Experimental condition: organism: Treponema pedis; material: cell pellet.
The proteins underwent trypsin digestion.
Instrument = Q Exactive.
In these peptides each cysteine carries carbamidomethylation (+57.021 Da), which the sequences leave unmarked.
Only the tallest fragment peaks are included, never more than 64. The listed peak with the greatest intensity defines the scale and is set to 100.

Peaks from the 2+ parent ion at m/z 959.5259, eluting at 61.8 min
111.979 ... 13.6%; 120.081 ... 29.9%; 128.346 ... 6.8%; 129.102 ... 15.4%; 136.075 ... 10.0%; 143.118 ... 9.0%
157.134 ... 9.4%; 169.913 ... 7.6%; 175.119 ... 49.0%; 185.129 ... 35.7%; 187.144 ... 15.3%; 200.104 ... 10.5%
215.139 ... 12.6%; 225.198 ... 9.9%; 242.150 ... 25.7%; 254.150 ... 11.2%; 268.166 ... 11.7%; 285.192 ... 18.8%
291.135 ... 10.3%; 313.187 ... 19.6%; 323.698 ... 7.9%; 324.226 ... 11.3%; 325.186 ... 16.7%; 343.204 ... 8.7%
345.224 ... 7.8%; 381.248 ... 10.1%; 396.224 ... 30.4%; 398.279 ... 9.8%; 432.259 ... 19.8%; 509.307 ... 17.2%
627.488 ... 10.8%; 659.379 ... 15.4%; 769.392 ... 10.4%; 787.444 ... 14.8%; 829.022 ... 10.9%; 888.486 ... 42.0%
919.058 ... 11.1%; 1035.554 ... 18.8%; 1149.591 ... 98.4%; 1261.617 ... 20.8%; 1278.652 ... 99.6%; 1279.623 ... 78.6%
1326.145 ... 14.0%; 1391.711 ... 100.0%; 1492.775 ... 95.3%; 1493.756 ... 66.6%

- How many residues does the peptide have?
  Residues: 18.

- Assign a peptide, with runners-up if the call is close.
  LAAGLTIENFTQNISAVR
Conf.: 99%
Other candidates: nothing close

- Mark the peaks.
  120.081 → F immonium
157.134 → a2
175.119 → y1
185.129 → b2
187.144 → int LT-28
200.104 → int AAG
215.139 → int LT
242.150 → int AGL
285.192 → a4
313.187 → b4
345.224 → y3
432.259 → y4
509.307 → b6-18
659.379 → y6
787.444 → y7
888.486 → y8
1035.554 → y9
1149.591 → y10
1261.617 → y11-17
1278.652 → y11
1391.711 → y12
1492.775 → y13

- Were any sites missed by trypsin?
  No.

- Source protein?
  PsbP C-terminal domain-containing protein (TPE_0026, S6A7R1, Treponema pedis), residues 51 to 68.